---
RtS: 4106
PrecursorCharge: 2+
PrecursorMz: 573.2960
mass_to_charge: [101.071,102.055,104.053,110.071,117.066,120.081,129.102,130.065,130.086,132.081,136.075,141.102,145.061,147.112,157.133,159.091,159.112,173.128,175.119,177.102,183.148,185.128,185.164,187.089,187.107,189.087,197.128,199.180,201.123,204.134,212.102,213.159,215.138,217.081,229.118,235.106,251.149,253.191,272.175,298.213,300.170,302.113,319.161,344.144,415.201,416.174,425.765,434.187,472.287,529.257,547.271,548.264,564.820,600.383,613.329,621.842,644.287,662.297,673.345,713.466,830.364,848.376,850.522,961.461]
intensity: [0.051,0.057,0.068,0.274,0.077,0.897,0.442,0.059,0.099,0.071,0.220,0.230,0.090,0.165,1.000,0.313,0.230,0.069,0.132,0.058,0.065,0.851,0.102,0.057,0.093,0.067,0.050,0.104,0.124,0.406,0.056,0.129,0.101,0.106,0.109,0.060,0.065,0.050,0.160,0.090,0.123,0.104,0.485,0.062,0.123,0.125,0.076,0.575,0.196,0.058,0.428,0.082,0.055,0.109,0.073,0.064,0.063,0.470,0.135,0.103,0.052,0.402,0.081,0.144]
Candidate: ALLWDLN[Deamidated]DGK
Confidence: confident
Modifications: deamidation on N7
Chemical formula: C52H80N12O17
Monoisotopic mass: 1144.5764 Da
Mass error: +0.9 ppm
Matched intensity: 60%
Bonds covered: 8 of 9
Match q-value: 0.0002
From protein: Small ribosomal subunit protein RACK1 (Rack1, O18640)
Protein positions: 217-226
Residues the ladder does not order: A1-L2
Annotated peaks: y1-H2O 129.102 | y1-NH3 130.086 | y1 147.112 | a2 157.133 | Imm-W 159.091 | b2 185.128 | y2-NH3 187.107 | int(DL-CO) 201.123 | y2 204.134 | int(DL) 229.118 | int(LW-CO) 272.175 | b3 298.213 | int(LW) 300.170 | int(WD) 302.113 | y3 319.161 | int(DLN[Deamidated]) 344.144 | y4-H2O 416.174 | y4 434.187 | y5-H2O 529.257 | y5 547.271 | y6-H2O 644.287 | y6 662.297 | y7-H2O 830.364 | y7 848.376 | y8 961.461

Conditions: Taxonomy: Drosophila melanogaster. Enzymatic digestion was performed using trypsin. The fragmentation method was HCD, and the measurements were made on Q Exactive.